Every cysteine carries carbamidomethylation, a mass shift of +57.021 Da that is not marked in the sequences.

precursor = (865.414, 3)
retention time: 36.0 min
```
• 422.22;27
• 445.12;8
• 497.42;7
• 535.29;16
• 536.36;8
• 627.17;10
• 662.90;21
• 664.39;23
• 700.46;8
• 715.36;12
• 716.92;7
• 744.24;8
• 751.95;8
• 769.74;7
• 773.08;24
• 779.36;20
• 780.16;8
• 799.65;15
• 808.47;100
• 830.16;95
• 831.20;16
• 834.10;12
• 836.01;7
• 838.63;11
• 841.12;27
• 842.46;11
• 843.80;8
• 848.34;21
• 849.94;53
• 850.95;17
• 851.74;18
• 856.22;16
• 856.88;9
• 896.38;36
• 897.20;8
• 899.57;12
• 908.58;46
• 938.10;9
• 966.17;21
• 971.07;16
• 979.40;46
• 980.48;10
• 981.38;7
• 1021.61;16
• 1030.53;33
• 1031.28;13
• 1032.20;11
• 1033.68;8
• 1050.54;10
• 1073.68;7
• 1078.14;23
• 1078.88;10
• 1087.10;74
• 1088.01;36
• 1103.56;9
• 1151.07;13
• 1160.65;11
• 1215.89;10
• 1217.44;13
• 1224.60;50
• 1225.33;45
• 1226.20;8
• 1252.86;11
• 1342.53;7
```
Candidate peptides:
#1 IRPADDIDPDSFSDAISDEIFQK (99%)
Modifications: none
Formula: C113H172N28O42
Calculated monoisotopic mass: 2593.2184 Da
Order not shown by the fragments: I1-A4, D5-D8, I16-S17
Ion assignments:
```
• 422.22;27 [y3]
• 445.12;8 [unknown]
• 497.42;7 [b9 2+]
• 535.29;16 [y4]
• 536.36;8 [unknown]
• 627.17;10 [y11 2+]
• 662.90;21 [b12-H2O 2+]
• 664.39;23 [y5]
• 700.46;8 [y12 2+]
• 715.36;12 [b13 2+]
• 716.92;7 [unknown]
• 744.24;8 [y13 2+]
• 751.95;8 [unknown]
• 769.74;7 [unknown]
• 773.08;24 [b14 2+]
• 779.36;20 [y6]
• 780.16;8 [unknown]
• 799.65;15 [unknown]
• 808.47;100 [b15 2+]
• 830.16;95 [unknown]
• 831.20;16 [unknown]
• 834.10;12 [unknown]
• 836.01;7 [unknown]
• 838.63;11 [unknown]
• 841.12;27 [unknown]
• 842.46;11 [unknown]
• 843.80;8 [unknown]
• 848.34;21 [y7-H2O]
• 849.94;53 [y15 2+]
• 850.95;17 [unknown]
• 851.74;18 [unknown]
• 856.22;16 [unknown]
• 856.88;9 [unknown]
• 896.38;36 [b8]
• 897.20;8 [b8 isotope]
• 899.57;12 [b17-H2O 2+]
• 908.58;46 [b17 2+]
• 938.10;9 [unknown]
• 966.17;21 [b18 2+]
• 971.07;16 [unknown]
• 979.40;46 [y8]
• 980.48;10 [y8 isotope]
• 981.38;7 [unknown]
• 1021.61;16 [y18 2+ or b19-H2O 2+]
• 1030.53;33 [b19 2+]
• 1031.28;13 [unknown]
• 1032.20;11 [unknown]
• 1033.68;8 [unknown]
• 1050.54;10 [y9]
• 1073.68;7 [unknown]
• 1078.14;23 [b20-H2O 2+]
• 1078.88;10 [y19 2+]
• 1087.10;74 [b20 2+]
• 1088.01;36 [unknown]
• 1103.56;9 [unknown]
• 1151.07;13 [unknown]
• 1160.65;11 [b21 2+]
• 1215.89;10 [unknown]
• 1217.44;13 [unknown]
• 1224.60;50 [b22 2+]
• 1225.33;45 [unknown]
• 1226.20;8 [unknown]
• 1252.86;11 [unknown]
• 1342.53;7 [b12]
```

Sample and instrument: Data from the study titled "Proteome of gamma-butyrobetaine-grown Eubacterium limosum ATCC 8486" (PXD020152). The sample was taken from Eubacterium limosum. Enzyme: trypsin. Instrument = Orbitrap Fusion. MS2 resolution: low (0.5 m/z tolerance).